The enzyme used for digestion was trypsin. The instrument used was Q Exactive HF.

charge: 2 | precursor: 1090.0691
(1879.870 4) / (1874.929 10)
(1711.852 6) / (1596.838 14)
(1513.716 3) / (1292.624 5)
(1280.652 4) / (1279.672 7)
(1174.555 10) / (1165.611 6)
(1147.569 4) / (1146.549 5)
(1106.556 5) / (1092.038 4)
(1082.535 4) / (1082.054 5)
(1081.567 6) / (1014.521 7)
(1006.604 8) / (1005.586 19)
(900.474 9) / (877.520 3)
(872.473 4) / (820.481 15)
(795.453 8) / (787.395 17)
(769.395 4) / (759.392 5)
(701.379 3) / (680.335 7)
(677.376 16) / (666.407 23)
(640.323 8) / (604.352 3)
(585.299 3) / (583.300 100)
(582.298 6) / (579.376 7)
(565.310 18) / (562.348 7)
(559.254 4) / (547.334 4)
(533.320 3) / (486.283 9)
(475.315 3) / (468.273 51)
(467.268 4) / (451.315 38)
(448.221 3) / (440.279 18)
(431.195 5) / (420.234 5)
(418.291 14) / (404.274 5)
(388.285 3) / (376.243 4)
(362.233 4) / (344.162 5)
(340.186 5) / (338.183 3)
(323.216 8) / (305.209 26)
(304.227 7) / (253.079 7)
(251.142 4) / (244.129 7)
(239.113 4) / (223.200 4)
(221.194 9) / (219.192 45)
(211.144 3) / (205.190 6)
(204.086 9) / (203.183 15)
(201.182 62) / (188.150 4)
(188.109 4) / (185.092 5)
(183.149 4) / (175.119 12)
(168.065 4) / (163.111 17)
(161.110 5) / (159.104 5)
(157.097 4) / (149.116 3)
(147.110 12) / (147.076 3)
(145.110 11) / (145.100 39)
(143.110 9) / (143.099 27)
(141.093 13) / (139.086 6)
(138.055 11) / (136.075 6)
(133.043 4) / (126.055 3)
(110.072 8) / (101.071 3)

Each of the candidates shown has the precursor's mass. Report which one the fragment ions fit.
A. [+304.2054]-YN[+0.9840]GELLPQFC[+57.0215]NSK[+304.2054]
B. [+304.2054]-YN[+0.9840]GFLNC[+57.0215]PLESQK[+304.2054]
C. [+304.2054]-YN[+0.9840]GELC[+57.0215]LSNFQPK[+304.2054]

[+304.2054]-YN[+0.9840]GFLNC[+57.0215]PLESQK[+304.2054], labeled B. Matching the b and y ions to the spectrum gives 6 for A, 17 for B and 6 for C.

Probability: 99%
What each peak is: 451.315 is y1 | 579.376 is y2 | 666.407 is y3 | 795.453 is y4 | 1005.586 is y6 | 1165.611 is y7 | 1279.672 is y8 | 1596.838 is y11 | 1711.852 is y12 | 468.273 is b1 | 583.300 is b2 | 640.323 is b3 | 787.395 is b4 | 900.474 is b5 | 1014.521 is b6 | 1174.555 is b7 | 1513.716 is b10 | 562.348 is y2-NH3 | 769.395 is b4-H2O | 440.279 is a1 | 759.392 is a4 | 872.473 is a5 | 1146.549 is a7 | 1081.567 is parent-NH3²⁺ | 340.186 is internal PLE | 101.071 is imm. Q | 133.043 is imm. C(cam) | 136.075 is imm. Y